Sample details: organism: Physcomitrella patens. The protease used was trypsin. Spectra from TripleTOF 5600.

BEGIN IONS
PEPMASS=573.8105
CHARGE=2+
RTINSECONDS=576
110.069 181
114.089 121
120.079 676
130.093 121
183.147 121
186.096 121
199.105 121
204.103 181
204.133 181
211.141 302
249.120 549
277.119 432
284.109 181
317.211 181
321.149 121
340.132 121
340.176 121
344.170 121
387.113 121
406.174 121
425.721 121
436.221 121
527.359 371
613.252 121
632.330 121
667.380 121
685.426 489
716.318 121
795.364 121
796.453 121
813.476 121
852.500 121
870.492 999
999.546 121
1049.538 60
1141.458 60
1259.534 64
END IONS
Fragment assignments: {"204.133": "y2", "527.359": "y5", "685.426": "y7", "813.476": "y8", "870.492": "y9", "999.546": "y10", "277.119": "b2", "796.453": "y8-NH3", "852.500": "y9-H2O", "249.120": "a2", "120.079": "imm. F"}
Assignment: FEGQGTPLLGK
Posterior probability: 99%
Alternatives: none
Mods: none | Molecular formula: C52H83N13O16 | Calculated monoisotopic mass: 1145.6081 Da | Bond coverage: 6 of 10 | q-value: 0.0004 | Neutral mass: 1145.606 Da